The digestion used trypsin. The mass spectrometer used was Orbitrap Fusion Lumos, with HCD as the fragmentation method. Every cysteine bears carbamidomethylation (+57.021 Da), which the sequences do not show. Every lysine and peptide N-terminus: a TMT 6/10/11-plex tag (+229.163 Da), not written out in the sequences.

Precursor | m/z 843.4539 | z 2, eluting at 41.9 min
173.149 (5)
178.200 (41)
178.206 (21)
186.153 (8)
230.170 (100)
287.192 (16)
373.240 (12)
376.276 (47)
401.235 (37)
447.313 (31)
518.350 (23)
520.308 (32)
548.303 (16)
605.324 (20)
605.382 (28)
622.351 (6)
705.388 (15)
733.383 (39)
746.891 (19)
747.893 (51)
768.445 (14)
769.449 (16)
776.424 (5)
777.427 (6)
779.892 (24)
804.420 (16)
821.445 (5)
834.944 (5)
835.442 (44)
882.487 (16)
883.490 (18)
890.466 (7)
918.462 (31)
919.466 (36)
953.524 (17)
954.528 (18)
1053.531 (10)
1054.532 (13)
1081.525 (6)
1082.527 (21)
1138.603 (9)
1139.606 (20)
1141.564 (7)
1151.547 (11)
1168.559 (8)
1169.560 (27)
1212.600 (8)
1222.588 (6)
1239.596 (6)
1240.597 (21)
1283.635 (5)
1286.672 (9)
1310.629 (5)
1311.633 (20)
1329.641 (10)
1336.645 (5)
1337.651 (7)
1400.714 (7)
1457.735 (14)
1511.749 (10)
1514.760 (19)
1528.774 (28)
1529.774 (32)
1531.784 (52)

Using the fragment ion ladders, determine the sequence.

Since the precursor at m/z 843.4539 has charge 2+, its neutral mass is 1684.893 Da.

y series, C-terminal end first, starting from the mass of water plus a proton (19.018):
y1 376.276: +357.258 = K(+229.16)
y2 447.313: +71.037 = A
y3 518.350: +71.037 = A
y4 605.382: +87.032 = S
y5 768.445: +163.063 = Y
y6 882.487: +114.042 = N
y7 953.524: +71.037 = A
y9 1138.603: +185.079 = a gap (could be A + N, or G + Q, in either order)
What is left from the last y ion to MH+: 547.30 = a stretch of undetermined residues

b ladder from the N-terminus, baseline proton = 1.007:
b1 287.192: +286.185 = G with the terminal +229.16
b2 401.235: +114.043 = N
b3 548.303: +147.068 = F
b4 605.324: +57.021 = G
b5 733.383: +128.059 = Q
b6 804.420: +71.037 = A
b7 918.462: +114.042 = N
b8 1081.525: +163.063 = Y
b9 1168.559: +87.034 = S
b10 1239.596: +71.037 = A
b11 1310.629: +71.033 = A
From the final b ion to the whole peptide (MH+ minus water): 357.26 = K(+229.16)

This spectrum was matched to GNFGQANYSAAK, which has a computed mass of 1684.894 Da.

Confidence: high
Peak assignments: {"230.170": "cleaved tag", "376.276": "y1", "733.383": "b5", "401.235": "b2", "919.466": "b7 isotope", "520.308": "a3", "447.313": "y2", "918.462": "b7", "605.382": "y4", "518.350": "y3", "605.324": "b4", "954.528": "y7 isotope", "883.490": "y6 isotope", "953.524": "y7", "804.420": "b6", "287.192": "b1", "548.303": "b3", "882.487": "y6", "705.388": "a5", "768.445": "y5", "373.240": "a2", "1053.531": "a8", "1138.603": "y9", "1168.559": "b9", "890.466": "a7", "1081.525": "b8", "1239.596": "b10", "776.424": "a6", "834.944": "parent-NH3++", "1310.629": "b11"}